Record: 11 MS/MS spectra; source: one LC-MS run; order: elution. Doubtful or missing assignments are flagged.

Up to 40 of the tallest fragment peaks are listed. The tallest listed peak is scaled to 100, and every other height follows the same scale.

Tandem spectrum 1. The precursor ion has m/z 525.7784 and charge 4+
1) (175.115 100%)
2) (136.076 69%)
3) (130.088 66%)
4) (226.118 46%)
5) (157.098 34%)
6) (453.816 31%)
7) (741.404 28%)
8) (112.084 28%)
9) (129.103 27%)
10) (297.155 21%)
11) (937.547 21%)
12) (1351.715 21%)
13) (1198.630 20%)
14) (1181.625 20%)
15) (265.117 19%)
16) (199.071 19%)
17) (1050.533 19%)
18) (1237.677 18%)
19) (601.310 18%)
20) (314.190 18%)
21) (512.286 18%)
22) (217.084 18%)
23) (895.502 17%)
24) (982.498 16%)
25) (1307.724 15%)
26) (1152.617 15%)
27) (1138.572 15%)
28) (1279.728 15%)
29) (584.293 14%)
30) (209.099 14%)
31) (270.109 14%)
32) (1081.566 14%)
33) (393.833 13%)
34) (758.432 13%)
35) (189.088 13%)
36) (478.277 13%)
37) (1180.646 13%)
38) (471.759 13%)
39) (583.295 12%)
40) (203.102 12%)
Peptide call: TTDTANKAVGADQAARPTRR
Est. probability: 0.60
Alternatives: anything else, probability 0.40
Peaks accounted for: 203.10 (b2), 314.19 (y2-NH3), 478.28 (y8 2+), 512.29 (y4-NH3), 937.55 (y8-H2O), 1180.65 (y11-H2O), 1181.63 (y11-NH3), 1198.63 (y11), 1351.72 (y13-NH3)

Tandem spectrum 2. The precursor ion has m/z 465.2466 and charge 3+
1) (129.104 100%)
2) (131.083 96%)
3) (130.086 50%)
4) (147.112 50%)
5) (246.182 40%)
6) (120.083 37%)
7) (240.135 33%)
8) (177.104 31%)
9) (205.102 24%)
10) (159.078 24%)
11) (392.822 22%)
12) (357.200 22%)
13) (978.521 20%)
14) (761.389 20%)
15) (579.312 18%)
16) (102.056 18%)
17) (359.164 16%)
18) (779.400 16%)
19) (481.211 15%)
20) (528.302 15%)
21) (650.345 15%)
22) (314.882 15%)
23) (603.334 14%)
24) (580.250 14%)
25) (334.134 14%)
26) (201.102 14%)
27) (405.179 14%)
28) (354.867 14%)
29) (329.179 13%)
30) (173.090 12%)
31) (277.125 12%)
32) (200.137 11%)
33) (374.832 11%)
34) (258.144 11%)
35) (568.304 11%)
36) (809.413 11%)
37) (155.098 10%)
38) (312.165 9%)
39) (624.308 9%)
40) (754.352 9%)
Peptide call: SAEKAKEAGFEVK
Est. probability: 0.99
Chemical formula: C61H100N16O21
Precursor mass error: -5.0 ppm
Share of listed intensity explained: 53%
Cleavages seen: 7 of 12
Organism: Corynebacterium glutamicum
Order not shown by the fragments: S1-A2, E3-K4, A5-K6, G9-E11
Peaks accounted for: 102.06 (E immonium), 120.08 (F immonium), 130.09 (y1-NH3), 131.08 (a2), 147.11 (y1), 159.08 (b2), 200.14 (internal KA), 240.14 (internal EK-H2O), 246.18 (y2), 258.14 (internal EK), 329.18 (internal AEK), 579.31 (y5), 624.31 (b12 2+), 650.35 (y6), 761.39 (y7-H2O), 779.40 (y7), 978.52 (y9)

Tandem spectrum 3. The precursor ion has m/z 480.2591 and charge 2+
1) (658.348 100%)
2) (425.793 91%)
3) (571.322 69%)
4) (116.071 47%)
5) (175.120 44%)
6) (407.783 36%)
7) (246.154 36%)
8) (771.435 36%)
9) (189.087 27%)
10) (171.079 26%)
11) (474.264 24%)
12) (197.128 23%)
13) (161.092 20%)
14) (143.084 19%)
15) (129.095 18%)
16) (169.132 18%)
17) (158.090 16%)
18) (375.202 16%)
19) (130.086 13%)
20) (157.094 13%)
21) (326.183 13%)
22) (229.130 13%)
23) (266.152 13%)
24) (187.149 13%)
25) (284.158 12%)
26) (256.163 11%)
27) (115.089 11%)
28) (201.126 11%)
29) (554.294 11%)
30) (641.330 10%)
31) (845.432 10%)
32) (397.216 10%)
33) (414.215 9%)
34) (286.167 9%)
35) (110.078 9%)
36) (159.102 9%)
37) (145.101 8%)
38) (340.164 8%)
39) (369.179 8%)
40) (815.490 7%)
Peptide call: STISPVEAR
Est. probability: 0.99
Chemical formula: C40H70N12O15
Precursor mass error: -4.9 ppm
Share of listed intensity explained: 57%
Cleavages seen: 7 of 8
Organism: Corynebacterium glutamicum
Order not shown by the fragments: S1-T2
Peaks accounted for: 158.09 (y1-NH3), 161.09 (a2), 169.13 (internal PV-CO), 171.08 (b2-H2O), 175.12 (y1), 189.09 (b2), 197.13 (internal PV), 229.13 (y2-NH3), 246.15 (y2), 284.16 (b3-H2O), 286.17 (y5 2+), 375.20 (y3), 474.26 (y4), 554.29 (y5-NH3), 571.32 (y5), 641.33 (y6-NH3), 658.35 (y6), 771.44 (y7)

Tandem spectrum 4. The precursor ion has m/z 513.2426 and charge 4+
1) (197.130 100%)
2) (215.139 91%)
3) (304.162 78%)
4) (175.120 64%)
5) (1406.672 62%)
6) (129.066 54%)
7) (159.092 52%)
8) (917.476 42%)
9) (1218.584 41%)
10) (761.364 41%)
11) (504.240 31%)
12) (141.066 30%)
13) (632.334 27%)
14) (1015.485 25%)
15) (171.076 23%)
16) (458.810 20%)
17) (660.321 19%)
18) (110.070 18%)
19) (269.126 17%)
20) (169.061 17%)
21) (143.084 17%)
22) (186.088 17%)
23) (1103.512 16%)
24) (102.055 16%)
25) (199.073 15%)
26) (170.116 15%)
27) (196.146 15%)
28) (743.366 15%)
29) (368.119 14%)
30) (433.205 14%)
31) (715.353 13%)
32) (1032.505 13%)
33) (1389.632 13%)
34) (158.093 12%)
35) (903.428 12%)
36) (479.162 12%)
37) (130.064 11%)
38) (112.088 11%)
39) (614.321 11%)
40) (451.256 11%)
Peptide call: EIANTDSTWDREKAEER
Est. probability: 0.99
Chemical formula: C84H132N26O34
Precursor mass error: +0.7 ppm
Share of listed intensity explained: 62%
Cleavages seen: 11 of 16
Organism: Corynebacterium glutamicum
Order not shown by the fragments: E1-D6
Peaks accounted for: 102.06 (a1), 112.09 (R-NH3 immonium), 158.09 (y1-NH3), 159.09 (W immonium), 175.12 (y1), 186.09 (internal AN), 215.14 (a2), 304.16 (y2), 433.21 (y3), 504.24 (y4), 614.32 (y5-H2O), 632.33 (y5), 660.32 (y10 2+), 743.37 (y6-H2O), 761.36 (y6), 917.48 (y7), 1015.49 (y8-NH3), 1032.51 (y8), 1218.58 (y9), 1389.63 (y11-NH3), 1406.67 (y11)

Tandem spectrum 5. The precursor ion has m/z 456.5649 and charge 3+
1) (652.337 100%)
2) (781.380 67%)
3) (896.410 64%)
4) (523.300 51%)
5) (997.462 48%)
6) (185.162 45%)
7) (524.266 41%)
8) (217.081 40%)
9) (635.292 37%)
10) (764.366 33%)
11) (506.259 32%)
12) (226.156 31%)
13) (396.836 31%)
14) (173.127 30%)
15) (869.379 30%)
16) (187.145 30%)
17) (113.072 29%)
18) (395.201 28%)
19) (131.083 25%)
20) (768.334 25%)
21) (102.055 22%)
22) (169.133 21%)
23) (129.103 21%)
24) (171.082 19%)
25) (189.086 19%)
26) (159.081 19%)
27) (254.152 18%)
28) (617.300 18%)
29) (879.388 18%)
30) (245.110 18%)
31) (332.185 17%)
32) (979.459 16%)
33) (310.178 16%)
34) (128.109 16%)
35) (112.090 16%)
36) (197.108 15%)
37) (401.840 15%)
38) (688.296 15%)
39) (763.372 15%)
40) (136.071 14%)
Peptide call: GTIVTDEEGRYK
Est. probability: 0.99
Chemical formula: C58H94N16O22
Precursor mass error: +0.0 ppm
Share of listed intensity explained: 49%
Cleavages seen: 6 of 11
Organism: Corynebacterium glutamicum
Order not shown by the fragments: G1-V4, G9-R10, Y11-K12
Peaks accounted for: 102.06 (E immonium), 129.10 (y1-H2O), 131.08 (a2), 189.09 (internal TD-CO), 217.08 (internal TD), 254.15 (b3-H2O), 310.18 (y2), 523.30 (y4), 652.34 (y5), 763.37 (y6-H2O), 764.37 (y6-NH3), 781.38 (y6), 879.39 (y7-NH3), 896.41 (y7), 979.46 (y8-H2O), 997.46 (y8)

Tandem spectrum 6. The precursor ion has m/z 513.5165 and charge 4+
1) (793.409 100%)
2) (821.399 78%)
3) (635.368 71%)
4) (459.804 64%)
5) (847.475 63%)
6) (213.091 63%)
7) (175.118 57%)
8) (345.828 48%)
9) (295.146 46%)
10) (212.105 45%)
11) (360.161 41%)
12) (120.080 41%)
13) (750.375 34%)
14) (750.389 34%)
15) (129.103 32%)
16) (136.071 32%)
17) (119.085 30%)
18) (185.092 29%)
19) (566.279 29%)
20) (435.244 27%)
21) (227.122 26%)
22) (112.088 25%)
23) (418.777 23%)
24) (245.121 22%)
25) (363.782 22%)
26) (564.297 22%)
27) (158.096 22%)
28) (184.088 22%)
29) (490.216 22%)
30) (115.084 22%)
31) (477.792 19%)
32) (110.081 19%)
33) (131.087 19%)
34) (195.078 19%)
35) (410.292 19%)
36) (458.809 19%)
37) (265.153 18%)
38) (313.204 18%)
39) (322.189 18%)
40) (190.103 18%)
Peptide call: SAHRNPSAPNTAPDFLLSR
Est. probability: 0.90
Chemical formula: C88H139N29O28
Precursor mass error: +1.2 ppm
Share of listed intensity explained: 34%
Cleavages seen: 5 of 18
Organism: Corynebacterium glutamicum
Order not shown by the fragments: S1-N5, P6-S7, P9-A12, P13-S18
Peaks accounted for: 112.09 (R-NH3 immonium), 120.08 (F immonium), 158.10 (y1-NH3), 175.12 (y1), 245.12 (y2-NH3), 566.28 (b5), 750.38 (b7), 793.41 (a8), 821.40 (b8), 847.48 (y7)

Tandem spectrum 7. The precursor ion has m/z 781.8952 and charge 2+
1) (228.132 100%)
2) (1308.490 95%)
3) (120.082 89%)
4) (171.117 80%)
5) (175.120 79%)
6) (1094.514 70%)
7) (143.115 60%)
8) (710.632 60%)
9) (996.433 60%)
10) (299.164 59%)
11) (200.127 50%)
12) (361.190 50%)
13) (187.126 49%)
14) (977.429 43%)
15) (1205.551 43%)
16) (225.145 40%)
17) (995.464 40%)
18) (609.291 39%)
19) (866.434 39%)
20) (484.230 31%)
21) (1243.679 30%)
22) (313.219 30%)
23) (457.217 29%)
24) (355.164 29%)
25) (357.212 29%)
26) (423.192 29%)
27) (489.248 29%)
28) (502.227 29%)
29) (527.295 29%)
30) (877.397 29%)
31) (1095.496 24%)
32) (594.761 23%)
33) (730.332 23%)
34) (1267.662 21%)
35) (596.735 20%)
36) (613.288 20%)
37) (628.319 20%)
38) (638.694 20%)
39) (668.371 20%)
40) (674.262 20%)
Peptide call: AVGLQVEQETFADR
Est. probability: 0.90
Chemical formula: C67H107N19O24
Precursor mass error: +1.4 ppm
Share of listed intensity explained: 34%
Cleavages seen: 5 of 13
Organism: Corynebacterium glutamicum
Order not shown by the fragments: A1-G3, L4-Q5, V6-E9, T10-F11, A12-D13
Peaks accounted for: 120.08 (F immonium), 143.12 (a2), 175.12 (y1), 228.13 (b3), 361.19 (y3), 609.29 (y5), 977.43 (y8-H2O), 1094.51 (y9), 1205.55 (y10-NH3)

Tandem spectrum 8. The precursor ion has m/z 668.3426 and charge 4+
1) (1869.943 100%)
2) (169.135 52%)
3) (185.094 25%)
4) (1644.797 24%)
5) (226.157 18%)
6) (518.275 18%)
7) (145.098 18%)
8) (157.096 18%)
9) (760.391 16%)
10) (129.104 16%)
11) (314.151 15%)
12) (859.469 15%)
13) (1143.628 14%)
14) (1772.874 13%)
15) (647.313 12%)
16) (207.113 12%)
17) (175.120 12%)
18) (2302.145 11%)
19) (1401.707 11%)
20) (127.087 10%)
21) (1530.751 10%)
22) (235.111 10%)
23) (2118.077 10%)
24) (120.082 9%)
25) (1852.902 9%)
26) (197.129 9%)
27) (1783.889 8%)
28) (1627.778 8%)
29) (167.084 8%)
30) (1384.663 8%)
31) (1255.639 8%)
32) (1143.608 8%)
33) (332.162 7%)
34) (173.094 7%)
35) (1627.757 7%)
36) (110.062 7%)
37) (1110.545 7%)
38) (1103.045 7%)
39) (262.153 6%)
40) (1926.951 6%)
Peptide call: ATPVPSFTPKNEEEQRVLEAANSR
Est. probability: 0.99
Chemical formula: C114H184N34O40
Precursor mass error: +0.1 ppm
Share of listed intensity explained: 88%
Cleavages seen: 16 of 23
Organism: Corynebacterium glutamicum
Order not shown by the fragments: A1-T2, P3-V4, F7-T8, Q15-R16, A20-N22
Peaks accounted for: 120.08 (F immonium), 145.10 (a2), 157.10 (internal PS-CO), 167.08 (internal PS-H2O), 169.14 (internal PV-CO), 173.09 (b2), 175.12 (y1), 185.09 (internal PS), 197.13 (internal PV), 207.11 (internal SF-CO), 226.16 (internal PK), 235.11 (internal SF), 262.15 (y2), 314.15 (internal PSF-H2O), 332.16 (internal PSF), 518.28 (y5), 647.31 (y6), 760.39 (y7), 859.47 (y8), 1103.05 (y19 2+), 1143.63 (y10), 1255.64 (y11-NH3), 1384.66 (y12-NH3), 1401.71 (y12), 1530.75 (y13), 1627.76 (y14-NH3), 1644.80 (y14), 1772.87 (y15), 1852.90 (y16-NH3), 1869.94 (y16), 2118.08 (y18), 2302.15 (y20)

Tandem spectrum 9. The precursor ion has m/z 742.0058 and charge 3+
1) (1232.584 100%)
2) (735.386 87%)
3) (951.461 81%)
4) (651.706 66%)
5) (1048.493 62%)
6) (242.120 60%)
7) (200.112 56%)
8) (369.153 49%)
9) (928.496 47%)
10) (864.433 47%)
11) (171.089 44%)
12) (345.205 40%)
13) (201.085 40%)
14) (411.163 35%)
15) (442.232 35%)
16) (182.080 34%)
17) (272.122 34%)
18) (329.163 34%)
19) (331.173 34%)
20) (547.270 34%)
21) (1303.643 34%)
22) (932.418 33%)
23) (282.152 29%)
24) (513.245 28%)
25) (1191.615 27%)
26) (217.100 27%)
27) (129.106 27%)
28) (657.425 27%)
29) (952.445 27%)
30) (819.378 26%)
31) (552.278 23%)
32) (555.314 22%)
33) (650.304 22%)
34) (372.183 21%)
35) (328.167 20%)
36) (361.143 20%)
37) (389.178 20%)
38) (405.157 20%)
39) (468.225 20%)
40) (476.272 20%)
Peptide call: TSAMMAQAEAPSPSESTAMLGR
Est. probability: 0.90
Chemical formula: C89H150N26O34S3
Precursor mass error: -0.6 ppm
Share of listed intensity explained: 29%
Cleavages seen: 7 of 21
Organism: Corynebacterium glutamicum
Order not shown by the fragments: T1-E9, P11-S12, S16-A18, M19-R22
Peaks accounted for: 476.27 (y4), 735.39 (y7), 864.43 (y8), 951.46 (y9), 1048.49 (y10), 1232.58 (y12), 1303.64 (y13)

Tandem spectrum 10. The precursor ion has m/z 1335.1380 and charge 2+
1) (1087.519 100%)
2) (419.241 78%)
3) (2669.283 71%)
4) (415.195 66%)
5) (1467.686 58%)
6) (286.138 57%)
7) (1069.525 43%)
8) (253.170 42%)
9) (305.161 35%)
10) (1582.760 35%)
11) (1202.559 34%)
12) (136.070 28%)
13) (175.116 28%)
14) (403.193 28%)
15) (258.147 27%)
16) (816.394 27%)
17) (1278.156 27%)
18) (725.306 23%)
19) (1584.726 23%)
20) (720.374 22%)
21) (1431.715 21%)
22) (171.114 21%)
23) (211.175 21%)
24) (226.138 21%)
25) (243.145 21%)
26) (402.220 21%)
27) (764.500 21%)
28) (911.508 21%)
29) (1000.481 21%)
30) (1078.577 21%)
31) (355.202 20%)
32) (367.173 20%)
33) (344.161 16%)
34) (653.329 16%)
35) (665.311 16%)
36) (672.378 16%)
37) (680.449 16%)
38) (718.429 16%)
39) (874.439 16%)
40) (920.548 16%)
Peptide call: DGLEVPETEIRLDDSPSGPNEPFR
Est. probability: 0.90
Chemical formula: C114H177N31O43
Precursor mass error: -0.1 ppm
Share of listed intensity explained: 43%
Cleavages seen: 7 of 23
Organism: Corynebacterium glutamicum
Order not shown by the fragments: D1-L3, E4-D13, P16-S17, G18-E21, P22-F23
Peaks accounted for: 171.11 (internal GL), 175.12 (y1), 258.15 (a3), 286.14 (b3), 305.16 (y2-NH3), 402.22 (y3-NH3), 419.24 (y3), 816.39 (y7), 1000.48 (y9), 1069.53 (y10-H2O), 1087.52 (y10), 1202.56 (y11), 1582.76 (b14)

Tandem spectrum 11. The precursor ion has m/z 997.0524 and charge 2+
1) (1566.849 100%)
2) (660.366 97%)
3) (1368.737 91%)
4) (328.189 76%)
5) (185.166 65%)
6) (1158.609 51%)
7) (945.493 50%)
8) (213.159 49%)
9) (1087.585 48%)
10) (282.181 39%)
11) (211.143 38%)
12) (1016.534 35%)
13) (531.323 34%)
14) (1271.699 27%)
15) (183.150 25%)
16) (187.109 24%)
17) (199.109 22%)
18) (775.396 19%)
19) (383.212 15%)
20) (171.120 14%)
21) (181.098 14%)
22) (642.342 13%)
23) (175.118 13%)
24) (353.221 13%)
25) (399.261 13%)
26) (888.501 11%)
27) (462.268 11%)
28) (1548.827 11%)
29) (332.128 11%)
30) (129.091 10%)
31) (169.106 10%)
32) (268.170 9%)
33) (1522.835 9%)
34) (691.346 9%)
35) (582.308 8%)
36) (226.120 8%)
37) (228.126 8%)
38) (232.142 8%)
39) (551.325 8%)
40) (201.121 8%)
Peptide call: LVDVPTPLAAAGIDESLVGR
Est. probability: 0.99
Chemical formula: C88H149N23O29
Precursor mass error: +0.5 ppm
Share of listed intensity explained: 83%
Cleavages seen: 14 of 19
Organism: Corynebacterium glutamicum
Order not shown by the fragments: L1-V2, P5-T6, G12-I13, S16-V18
Peaks accounted for: 175.12 (y1), 181.10 (internal PT-H2O), 183.15 (internal PL-CO), 185.17 (a2), 199.11 (internal PT), 201.12 (internal SL), 211.14 (internal PL), 213.16 (b2), 232.14 (y2), 282.18 (internal PLA), 328.19 (b3), 531.32 (y5), 660.37 (y6), 775.40 (y7), 888.50 (b9-H2O), 945.49 (y9), 1016.53 (y10), 1087.59 (y11), 1158.61 (y12), 1271.70 (y13), 1368.74 (y14), 1548.83 (y16-H2O), 1566.85 (y16)

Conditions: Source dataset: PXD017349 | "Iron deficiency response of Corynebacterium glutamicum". Organism(s): Corynebacterium glutamicum ATCC 13032. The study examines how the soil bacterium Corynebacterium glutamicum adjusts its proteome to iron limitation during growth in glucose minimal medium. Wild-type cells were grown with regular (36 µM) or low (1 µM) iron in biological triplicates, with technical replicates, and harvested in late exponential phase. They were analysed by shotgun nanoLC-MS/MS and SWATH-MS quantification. Conditions of this sample: strain: ATCC 13032; genotype: wild type; material: cells; medium: glucose minimal medium; time: late exponential phase; treatment: regular iron; dose: 36 µM iron. Peptides were produced with trypsin as the protease. Source instrument: TripleTOF 6600.